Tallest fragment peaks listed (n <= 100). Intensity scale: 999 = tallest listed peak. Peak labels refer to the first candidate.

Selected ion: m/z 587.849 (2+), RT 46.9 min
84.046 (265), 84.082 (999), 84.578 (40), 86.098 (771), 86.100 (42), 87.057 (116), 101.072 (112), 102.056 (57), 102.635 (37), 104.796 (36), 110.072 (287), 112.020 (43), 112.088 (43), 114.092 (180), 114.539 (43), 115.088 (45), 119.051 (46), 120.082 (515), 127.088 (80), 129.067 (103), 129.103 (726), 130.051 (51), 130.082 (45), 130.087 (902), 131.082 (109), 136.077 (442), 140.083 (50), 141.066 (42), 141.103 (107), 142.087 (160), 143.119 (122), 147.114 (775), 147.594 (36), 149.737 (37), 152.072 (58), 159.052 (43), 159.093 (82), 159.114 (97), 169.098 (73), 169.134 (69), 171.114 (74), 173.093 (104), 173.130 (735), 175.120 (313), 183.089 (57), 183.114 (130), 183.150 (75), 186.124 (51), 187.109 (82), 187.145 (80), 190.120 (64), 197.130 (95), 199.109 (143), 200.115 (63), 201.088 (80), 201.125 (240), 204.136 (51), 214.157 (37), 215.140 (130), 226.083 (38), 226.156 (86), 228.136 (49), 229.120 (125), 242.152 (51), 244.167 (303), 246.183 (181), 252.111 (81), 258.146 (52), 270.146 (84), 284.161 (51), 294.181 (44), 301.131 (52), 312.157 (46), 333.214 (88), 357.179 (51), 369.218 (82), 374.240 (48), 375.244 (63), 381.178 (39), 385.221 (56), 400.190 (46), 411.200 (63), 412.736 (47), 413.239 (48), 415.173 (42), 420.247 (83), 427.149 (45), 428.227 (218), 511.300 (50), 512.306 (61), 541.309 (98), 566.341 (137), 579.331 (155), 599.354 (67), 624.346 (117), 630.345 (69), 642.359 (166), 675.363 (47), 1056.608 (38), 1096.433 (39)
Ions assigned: 147.114 is y1 +K; 246.183 is y2 +V; 333.214 is y3 +S; 420.247 is y4 +S; 374.240 is y7 2+ +ITL; 200.115 is b1 +(+43.01)-R; 428.227 is b3 +ID; 541.309 is b4 +I; 642.359 is b5 +T; 129.103 is y1-H2O; 130.087 is y1-NH3; 411.200 is b3-NH3; 624.346 is b5-H2O; 369.218 is b6-H2O 2+; 412.736 is b7-H2O 2+; 579.331 is precursor-NH3 2+; 84.082 is immonium K-NH3; 86.098 is immonium L/I; 112.088 is immonium R-NH3; 413.239 is b7-H2O 2+ isotope
Putative IDs:
1. (+43.01)-RIDITLSSVK	85%
Modifications: carbamylation on the N-terminus
Monoisotopic mass: 1173.6717 Da
Intensity explained: 41%
Backbone bonds with an ion: 8 of 9
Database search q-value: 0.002
Source protein: Galectin-3-binding protein (LGALS3BP, Q08380)
Species: Homo sapiens
Order taken from the database: I2-D3

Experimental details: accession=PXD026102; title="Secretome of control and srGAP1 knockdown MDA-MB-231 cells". The biological source of the sample is Homo sapiens. Conditioned medium collected after 48 h, concentrated and buffer-exchanged, then TCA/acetone precipitated, reduced, alkylated and trypsin digested, with C18 desalting; nanoLC C18 120-min gradient, Q Exactive HF, data-dependent top-20 HCD. Sample conditions: strain: MDA-MB-231; material: conditioned medium (secretome); health: breast cancer; time: 48 h conditioning. Cleaved with trypsin. MS used: Q Exactive HF.